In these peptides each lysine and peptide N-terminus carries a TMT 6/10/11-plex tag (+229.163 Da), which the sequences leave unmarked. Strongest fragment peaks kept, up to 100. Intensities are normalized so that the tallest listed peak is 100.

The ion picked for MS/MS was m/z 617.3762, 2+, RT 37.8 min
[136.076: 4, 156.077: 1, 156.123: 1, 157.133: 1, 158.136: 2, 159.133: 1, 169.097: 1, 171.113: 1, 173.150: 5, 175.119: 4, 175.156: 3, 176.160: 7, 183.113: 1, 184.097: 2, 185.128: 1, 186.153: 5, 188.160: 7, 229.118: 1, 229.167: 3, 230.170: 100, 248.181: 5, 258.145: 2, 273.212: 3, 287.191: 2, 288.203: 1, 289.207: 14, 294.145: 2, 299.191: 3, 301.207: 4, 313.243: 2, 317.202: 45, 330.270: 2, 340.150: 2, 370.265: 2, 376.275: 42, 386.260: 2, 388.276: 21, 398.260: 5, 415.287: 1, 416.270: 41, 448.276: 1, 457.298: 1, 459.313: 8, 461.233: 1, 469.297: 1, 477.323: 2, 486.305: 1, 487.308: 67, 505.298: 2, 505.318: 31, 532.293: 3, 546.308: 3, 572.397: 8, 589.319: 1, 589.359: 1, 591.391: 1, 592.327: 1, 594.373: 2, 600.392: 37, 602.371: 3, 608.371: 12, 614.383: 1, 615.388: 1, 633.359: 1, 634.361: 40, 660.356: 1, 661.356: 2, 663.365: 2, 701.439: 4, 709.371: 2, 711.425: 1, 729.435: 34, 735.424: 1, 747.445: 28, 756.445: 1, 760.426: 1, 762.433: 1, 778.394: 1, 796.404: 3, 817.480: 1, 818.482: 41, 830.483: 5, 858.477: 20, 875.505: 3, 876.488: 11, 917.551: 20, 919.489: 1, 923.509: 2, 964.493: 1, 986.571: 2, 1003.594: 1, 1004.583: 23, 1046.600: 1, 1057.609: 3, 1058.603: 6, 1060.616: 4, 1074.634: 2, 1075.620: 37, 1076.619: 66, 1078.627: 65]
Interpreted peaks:
  376.28 y1
  505.32 y2
  634.36 y3
  747.45 y4
  818.48 y5
  917.55 y6
  317.20 b1
  416.27 b2
  487.31 b3
  600.39 b4
  729.44 b5
  858.48 b6
  398.26 b2-H2O
  469.30 b3-H2O
  711.43 b5-H2O
  289.21 a1
  388.28 a2
  459.31 a3
  572.40 a4
  701.44 a5
  830.48 a6
  608.37 precursor-H2O++
  157.13 internal AI-CO
  171.11 internal VA
  185.13 internal AI
  230.17 intact tag
Peptide call: SVAIEEK (almost certain, 99%)
Explained intensity: 64%
Bond coverage: 6 of 6
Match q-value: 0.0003
Taxon: Drosophila melanogaster
Neutral mass: 1232.738 Da
Residues the ladder does not order: none

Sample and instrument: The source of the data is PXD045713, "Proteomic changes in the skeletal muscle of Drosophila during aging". The biological source of the sample is Drosophila melanogaster. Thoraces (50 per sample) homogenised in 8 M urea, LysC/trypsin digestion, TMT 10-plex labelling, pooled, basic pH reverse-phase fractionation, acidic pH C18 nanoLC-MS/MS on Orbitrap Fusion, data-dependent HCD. The sample: run type: fraction series; strain: w1118; material: thorax (skeletal muscle), male; mixed conditions: age 1 week and 8 weeks; fraction: 11. The protein sample was treated with trypsin for digestion. MS/MS on Orbitrap Fusion, fragmentation by HCD.